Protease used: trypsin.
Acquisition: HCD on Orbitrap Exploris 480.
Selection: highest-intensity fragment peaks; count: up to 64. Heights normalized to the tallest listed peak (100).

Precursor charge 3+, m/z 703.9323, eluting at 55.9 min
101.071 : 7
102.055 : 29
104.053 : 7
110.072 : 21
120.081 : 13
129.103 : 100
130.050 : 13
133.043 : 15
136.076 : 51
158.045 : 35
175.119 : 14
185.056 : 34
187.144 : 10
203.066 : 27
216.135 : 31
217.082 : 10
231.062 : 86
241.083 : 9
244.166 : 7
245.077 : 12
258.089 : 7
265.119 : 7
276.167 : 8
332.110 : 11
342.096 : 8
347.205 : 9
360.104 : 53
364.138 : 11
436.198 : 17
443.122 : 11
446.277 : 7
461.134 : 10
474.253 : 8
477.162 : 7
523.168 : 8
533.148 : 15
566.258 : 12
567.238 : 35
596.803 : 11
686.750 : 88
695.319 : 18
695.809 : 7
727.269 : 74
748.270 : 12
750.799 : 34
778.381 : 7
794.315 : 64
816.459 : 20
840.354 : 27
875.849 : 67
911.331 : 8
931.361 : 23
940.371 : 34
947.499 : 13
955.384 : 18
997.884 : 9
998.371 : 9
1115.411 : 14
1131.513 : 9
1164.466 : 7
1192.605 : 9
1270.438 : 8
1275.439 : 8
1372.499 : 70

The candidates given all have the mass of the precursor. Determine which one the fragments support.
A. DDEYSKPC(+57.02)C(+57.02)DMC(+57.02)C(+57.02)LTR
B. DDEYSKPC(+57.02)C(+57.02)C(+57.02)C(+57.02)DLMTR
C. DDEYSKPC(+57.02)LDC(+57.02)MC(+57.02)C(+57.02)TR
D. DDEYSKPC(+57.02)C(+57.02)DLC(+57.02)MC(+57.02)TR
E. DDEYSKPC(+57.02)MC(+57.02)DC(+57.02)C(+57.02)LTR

D. How many b and y ions match? 17 for A, 15 for B, 17 for C, 21 for D and 14 for E.

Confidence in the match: 0.99
Ion assignments:
102.055  imm(E)
104.053  imm(M)
133.043  imm(C(cam))
136.076  imm(Y)
175.119  y(1)
203.066  a(2)
216.135  internal-SK
217.082  internal-DE-CO
231.062  b(2)
245.077  internal-DE
258.089  internal-PC(+57.02)
276.167  y(2)
332.110  a(3)
342.096  b(3)-H2O
360.104  b(3)
364.138  y(5)^2+
436.198  y(3)
523.168  b(4)
533.148  internal-PC(+57.02)C(+57.02)D
567.238  y(4)
686.750  y(10)^2+
727.269  y(5)
750.799  y(11)^2+
794.315  y(12)^2+
840.354  y(6)
875.849  y(13)^2+
931.361  y(14)-H2O^2+
940.371  y(14)^2+
955.384  y(7)
997.884  y(15)^2+
1115.411  y(8)
1270.438  b(10)
1275.439  y(9)
1372.499  y(10)